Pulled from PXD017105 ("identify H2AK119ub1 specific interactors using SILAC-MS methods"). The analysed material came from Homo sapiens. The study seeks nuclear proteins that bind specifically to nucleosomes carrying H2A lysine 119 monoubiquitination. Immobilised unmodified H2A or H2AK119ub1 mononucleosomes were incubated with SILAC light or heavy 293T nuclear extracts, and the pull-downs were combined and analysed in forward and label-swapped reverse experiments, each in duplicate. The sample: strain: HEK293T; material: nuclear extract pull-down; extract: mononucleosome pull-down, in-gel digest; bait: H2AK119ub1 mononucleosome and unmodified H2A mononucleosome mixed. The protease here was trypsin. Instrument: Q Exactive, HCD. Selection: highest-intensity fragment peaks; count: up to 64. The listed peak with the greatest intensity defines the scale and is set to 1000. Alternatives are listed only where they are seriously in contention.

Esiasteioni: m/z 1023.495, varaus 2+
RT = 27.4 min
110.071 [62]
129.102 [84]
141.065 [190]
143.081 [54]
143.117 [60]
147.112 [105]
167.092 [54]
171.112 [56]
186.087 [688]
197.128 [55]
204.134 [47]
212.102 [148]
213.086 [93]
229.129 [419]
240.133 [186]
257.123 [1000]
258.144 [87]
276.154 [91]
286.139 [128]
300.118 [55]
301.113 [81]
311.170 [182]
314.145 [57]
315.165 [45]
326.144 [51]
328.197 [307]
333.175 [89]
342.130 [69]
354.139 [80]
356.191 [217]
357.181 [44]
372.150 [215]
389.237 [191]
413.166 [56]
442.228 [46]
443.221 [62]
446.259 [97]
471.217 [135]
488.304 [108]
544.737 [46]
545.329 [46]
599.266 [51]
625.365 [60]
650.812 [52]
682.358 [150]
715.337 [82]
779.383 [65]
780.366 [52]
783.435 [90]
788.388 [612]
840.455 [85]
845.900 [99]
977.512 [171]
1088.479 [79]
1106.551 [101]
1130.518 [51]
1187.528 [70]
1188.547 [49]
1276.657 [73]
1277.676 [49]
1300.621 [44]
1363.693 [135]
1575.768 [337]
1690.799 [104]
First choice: GGAAVDPDSGLEH[Carbamidomethyl]SAHVLEK
Est. probability: 65%
Also possible: none
Measured neutral mass: 2044.975 Da
Identified fragments:
147.112	y1 +K
276.154	y2 +E
389.237	y3 +L
488.304	y4 +V
625.365	y5 +H
783.435	y7 +SA
977.512	y8 +H[Carbamidomethyl]
1106.551	y9 +E
1276.657	y11 +GL
1363.693	y12 +S
1575.768	y14 +PD
788.388	y14^2
1690.799	y15 +D
845.900	y15^2
186.087	b3 +GGA
257.123	b4 +A
356.191	b5 +V
471.217	b6 +D
129.102	y1-H2O
258.144	y2-H2O
779.383	y14-H2O^2
229.129	a4
328.197	a5
443.221	a6
143.081	internal AA
143.117	internal AV-CO
171.112	internal AV
213.086	internal DP
286.139	internal AVD
300.118	internal PDS
599.266	internal PDSGLE
110.071	imm. H